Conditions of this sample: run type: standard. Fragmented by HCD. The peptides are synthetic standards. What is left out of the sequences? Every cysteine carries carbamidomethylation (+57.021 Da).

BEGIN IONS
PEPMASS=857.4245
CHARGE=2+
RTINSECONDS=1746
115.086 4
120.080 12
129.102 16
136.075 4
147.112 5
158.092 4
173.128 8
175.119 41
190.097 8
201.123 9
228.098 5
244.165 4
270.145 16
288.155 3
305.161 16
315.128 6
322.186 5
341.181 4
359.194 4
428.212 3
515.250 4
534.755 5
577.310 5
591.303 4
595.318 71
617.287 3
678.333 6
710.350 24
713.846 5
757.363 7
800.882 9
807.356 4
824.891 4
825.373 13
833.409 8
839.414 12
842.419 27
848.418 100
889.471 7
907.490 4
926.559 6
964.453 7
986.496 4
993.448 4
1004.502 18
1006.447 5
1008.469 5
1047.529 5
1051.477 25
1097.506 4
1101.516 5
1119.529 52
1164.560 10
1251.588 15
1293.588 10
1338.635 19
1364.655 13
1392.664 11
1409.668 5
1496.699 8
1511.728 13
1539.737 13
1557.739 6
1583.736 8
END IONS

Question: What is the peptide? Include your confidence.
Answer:
1) ISSASSLSRDDSSVFR (confidence 0.99)

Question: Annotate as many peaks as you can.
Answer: Imm-F 120.080 | y(1)-NH3 158.092 | a(2) 173.128 | y(1) 175.119 | b(2) 201.123 | b(3)-H2O 270.145 | b(3) 288.155 | y(2)-NH3 305.161 | y(2) 322.186 | b(4)-H2O 341.181 | b(4) 359.194 | b(5)-H2O 428.212 | b(6)-H2O 515.250 | y(9)²⁺ 534.755 | y(5)-H2O 577.310 | y(10)²⁺ 591.303 | y(5) 595.318 | y(12)²⁺ 678.333 | y(6) 710.350 | y(13)²⁺ 713.846 | y(14)²⁺ 757.363 | y(15)²⁺ 800.882 | y(7)-H2O 807.356 | y(7) 825.373 | precursor-H2O²⁺ 848.418 | b(9) 889.471 | y(8)-NH3 964.453 | b(10)-H2O 986.496 | b(10) 1004.502 | y(9)-NH3 1051.477 | b(11)-H2O 1101.516 | b(11) 1119.529 | y(10)-NH3 1164.560 | y(11)-NH3 1251.588 | b(13) 1293.588 | y(12)-NH3 1338.635 | b(14) 1392.664 | y(13)-NH3 1409.668 | y(14)-NH3 1496.699 | a(15) 1511.728 | b(15) 1539.737 | y(15)-NH3 1583.736